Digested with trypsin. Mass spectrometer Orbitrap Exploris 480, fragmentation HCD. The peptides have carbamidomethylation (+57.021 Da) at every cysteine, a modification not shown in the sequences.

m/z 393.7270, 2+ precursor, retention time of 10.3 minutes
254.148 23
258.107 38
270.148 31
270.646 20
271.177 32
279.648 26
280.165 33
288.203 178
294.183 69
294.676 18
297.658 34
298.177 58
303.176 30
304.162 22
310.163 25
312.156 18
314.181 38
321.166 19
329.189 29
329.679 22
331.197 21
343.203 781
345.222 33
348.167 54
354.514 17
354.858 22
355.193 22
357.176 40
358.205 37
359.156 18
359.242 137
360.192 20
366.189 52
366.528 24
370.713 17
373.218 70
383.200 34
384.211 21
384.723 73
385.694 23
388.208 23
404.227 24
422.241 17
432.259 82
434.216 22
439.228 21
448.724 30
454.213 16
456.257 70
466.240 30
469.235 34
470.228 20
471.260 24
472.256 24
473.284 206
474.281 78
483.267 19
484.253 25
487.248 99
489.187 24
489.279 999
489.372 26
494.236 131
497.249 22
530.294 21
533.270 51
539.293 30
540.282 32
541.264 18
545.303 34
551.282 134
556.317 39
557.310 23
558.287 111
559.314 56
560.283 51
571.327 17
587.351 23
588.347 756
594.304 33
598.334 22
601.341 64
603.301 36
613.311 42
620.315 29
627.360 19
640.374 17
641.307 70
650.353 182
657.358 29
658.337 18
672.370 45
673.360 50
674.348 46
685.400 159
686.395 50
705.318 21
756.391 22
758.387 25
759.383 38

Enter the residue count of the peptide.
Its length is 8 residues.

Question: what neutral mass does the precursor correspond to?
Result 785.439 Da; calc: (m/z − 1.00728) × 2.

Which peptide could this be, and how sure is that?
TPVGSGIR
Est. probability: 99%

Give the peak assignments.
254.148: internal-PVG, 271.177: y(2)-NH3, 280.165: b(3)-H2O, 288.203: y(2), 294.676: y(6)^2, 298.177: b(3), 343.203: y(7)^2, 345.222: y(3), 384.723: precursor-H2O^2, 432.259: y(4), 472.256: y(5)-NH3, 489.279: y(5), 588.347: y(6), 685.400: y(7)
Looks chimeric with: KTQEAM[Oxidation]NAIR/3 at m/z 393.20, with 359.242: y(3), 473.284: y(4), 487.248: b(4), 558.287: b(5), 620.315: y(5)